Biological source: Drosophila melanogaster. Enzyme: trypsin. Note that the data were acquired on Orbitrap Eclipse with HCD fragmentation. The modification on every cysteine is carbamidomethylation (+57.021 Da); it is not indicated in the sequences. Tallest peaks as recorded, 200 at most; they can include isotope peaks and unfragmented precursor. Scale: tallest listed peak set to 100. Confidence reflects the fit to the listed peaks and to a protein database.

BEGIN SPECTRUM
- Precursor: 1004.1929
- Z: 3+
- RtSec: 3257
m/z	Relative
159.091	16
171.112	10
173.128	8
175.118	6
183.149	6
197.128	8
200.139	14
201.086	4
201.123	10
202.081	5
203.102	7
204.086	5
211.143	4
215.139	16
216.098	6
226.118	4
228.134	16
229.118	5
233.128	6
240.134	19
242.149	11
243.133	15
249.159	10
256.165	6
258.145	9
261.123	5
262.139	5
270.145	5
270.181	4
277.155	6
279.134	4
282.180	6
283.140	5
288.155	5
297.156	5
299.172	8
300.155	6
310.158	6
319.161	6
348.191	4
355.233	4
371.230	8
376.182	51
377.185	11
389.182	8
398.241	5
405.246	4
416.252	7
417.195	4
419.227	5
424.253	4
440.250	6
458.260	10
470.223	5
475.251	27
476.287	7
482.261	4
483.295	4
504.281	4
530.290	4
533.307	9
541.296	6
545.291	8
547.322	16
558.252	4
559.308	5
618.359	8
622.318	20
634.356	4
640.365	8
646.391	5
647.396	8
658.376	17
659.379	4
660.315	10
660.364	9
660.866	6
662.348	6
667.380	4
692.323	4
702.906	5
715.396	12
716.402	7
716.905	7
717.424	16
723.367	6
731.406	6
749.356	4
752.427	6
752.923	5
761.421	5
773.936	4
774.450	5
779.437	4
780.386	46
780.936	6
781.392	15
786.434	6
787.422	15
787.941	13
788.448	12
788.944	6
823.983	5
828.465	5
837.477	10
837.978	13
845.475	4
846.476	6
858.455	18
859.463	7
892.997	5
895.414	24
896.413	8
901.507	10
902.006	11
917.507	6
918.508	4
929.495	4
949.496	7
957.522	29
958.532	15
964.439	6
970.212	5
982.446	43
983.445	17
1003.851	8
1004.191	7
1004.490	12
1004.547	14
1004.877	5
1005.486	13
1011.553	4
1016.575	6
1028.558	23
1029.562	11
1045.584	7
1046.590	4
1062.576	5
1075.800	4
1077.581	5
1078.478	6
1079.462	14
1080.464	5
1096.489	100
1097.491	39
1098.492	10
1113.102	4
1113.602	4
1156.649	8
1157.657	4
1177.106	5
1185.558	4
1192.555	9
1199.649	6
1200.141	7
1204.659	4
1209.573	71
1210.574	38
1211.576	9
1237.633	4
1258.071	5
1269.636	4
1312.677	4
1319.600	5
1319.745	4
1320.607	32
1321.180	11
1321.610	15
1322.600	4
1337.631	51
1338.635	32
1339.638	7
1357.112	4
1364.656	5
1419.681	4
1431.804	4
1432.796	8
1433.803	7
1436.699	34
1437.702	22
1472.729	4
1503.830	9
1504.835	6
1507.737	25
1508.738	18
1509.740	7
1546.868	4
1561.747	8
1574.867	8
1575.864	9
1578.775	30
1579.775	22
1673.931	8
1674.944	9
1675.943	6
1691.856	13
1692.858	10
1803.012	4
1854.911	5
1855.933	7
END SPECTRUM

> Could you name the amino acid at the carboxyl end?
Lysine [K].

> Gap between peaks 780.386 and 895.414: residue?
The gap amounts to 115.028; the matching residue is aspartate (D) at residue mass 115.027.

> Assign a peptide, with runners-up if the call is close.
IEKSTVEAVAKYIAAVQINSDGTFVGGDK 99%

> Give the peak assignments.
ion	m/z
int. AV	171.112
int. TV-CO	173.128
int. AK	200.139
int. EA	201.086
int. TV	201.123
int. NS	202.081
a2	215.139
int. VQ	228.134
int. VE	229.118
int. EK-H2O	240.134
int. QI	242.149
b2	243.133
int. YI-CO	249.159
int. IAA	256.165
int. EK	258.145
y2	262.139
int. STV-H2O	270.145
int. YI	277.155
int. STV	288.155
int. AVQ	299.172
int. VEA	300.155
y3	319.161
int. YIA	348.191
int. IAAV	355.233
b3	371.230
y4	376.182
y4 isotope	377.185
int. KYI	405.246
int. KSTV	416.252
int. STVE	417.195
int. YIAA	419.227
b4-H2O	440.250
b4	458.260
y5	475.251
int. AKYI	476.287
b5-H2O	541.296
b5	559.308
y6	622.318
b6-H2O	640.365
b6	658.376
b6 isotope	659.379
y13-H2O^2+	660.315
b12^2+	660.364
b12^2+ isotope	660.866
y7	723.367
b14^2+	752.427
b14^2+ isotope	752.923
y8	780.386
y8 isotope	781.392
b7	787.422
b15^2+	787.941
b15^2+ isotope	788.448
b15^2+ 2nd isotope	788.944
b16-H2O^2+	828.465
b16^2+	837.477
b16^2+ isotope	837.978
b8	858.455
b8 isotope	859.463
b17-NH3^2+	892.997
y9	895.414
y9 isotope	896.413
b17^2+	901.507
b17^2+ isotope	902.006
b9	957.522
b9 isotope	958.532
y10-H2O	964.439
y10	982.446
y10 isotope	983.445
precursor^3+	1004.191
b10	1028.558
b10 isotope	1029.562
y11-H2O	1078.478
y11-NH3	1079.462
y11-NH3 isotope	1080.464
y11	1096.489
y11 isotope	1097.491
y11 2nd isotope	1098.492
b11	1156.649
b11 isotope	1157.657
y23^2+	1177.106
y12-NH3	1192.555
y12	1209.573
y12 isotope	1210.574
y12 2nd isotope	1211.576
y13-NH3	1320.607
y13-NH3 isotope	1321.610
y13	1337.631
y13 isotope	1338.635
y13 2nd isotope	1339.638
y14-NH3	1419.681
b13	1432.796
b13 isotope	1433.803
y14	1436.699
y14 isotope	1437.702
b14	1503.830
b14 isotope	1504.835
y15	1507.737
y15 isotope	1508.738
y15 2nd isotope	1509.740
y16-NH3	1561.747
b15	1574.867
b15 isotope	1575.864
y16	1578.775
y16 isotope	1579.775
b16	1673.931
b16 isotope	1674.944
b16 2nd isotope	1675.943
y17	1691.856
y17 isotope	1692.858
y18	1854.911

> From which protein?
Uridine 5'-monophosphate synthase (r-l, Q01637), residues 190 to 218.

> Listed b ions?
b2, b3, b4, b5, b6, b7, b8, b9, b10, b11, b12, b13, b14, b15, b16 and b17.

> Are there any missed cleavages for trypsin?
2 missed, following K3 and K11.